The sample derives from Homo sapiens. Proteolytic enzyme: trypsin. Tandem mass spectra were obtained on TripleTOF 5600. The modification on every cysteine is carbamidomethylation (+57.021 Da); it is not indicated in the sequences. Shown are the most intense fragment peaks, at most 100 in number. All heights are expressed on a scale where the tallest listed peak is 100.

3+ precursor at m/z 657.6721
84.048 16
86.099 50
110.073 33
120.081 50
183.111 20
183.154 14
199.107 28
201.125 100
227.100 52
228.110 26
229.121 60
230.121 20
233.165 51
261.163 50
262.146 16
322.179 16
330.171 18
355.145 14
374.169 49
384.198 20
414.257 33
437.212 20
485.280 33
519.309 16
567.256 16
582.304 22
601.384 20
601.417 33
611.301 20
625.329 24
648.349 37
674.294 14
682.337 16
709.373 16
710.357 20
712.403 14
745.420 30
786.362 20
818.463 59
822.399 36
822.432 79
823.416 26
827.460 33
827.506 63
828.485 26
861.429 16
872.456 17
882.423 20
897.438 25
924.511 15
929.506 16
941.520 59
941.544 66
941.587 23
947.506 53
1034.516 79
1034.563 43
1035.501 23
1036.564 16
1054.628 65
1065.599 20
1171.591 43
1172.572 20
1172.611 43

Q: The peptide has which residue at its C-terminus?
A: Arginine, i.e. R.

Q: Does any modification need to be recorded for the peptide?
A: Nope.

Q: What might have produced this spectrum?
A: DLVPEFVHSEGLSCLIR [99%]

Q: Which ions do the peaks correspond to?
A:
immonium L/I 86.099
immonium H 110.073
immonium F 120.081
a(2) 201.125
b(2) 229.121
y(5) 648.349
y(12) 2+ 709.373
y(7) 818.463
y(14) 2+ 822.399
y(8)-H2O 929.506
y(8) 947.506
y(9) 1034.516
y(10) 1171.591